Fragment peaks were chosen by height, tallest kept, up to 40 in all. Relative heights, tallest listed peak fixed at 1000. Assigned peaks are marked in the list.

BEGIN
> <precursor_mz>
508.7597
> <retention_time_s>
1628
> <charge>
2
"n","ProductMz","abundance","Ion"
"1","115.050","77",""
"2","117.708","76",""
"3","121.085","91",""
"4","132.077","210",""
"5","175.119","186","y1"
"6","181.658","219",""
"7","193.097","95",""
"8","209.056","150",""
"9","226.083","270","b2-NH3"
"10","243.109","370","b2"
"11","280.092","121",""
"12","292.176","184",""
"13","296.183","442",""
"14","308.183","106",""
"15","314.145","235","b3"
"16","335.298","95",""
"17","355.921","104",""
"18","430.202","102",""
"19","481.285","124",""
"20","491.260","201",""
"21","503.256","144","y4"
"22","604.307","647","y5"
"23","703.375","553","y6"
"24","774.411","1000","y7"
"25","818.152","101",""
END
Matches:
1. NQAVTNVDR, 99%
Formula: C40H69N15O16
Matched intensity: 58%
From protein: Chaperone protein DnaK (dnaK, P9WMJ9)
Protein positions: 56-64
Precursor neutral mass: 1015.505 Da

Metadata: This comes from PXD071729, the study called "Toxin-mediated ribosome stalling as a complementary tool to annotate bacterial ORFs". Sample from Mycobacterium tuberculosis H37Rv. For digestion, trypsin was used. The instrument used was Orbitrap Eclipse.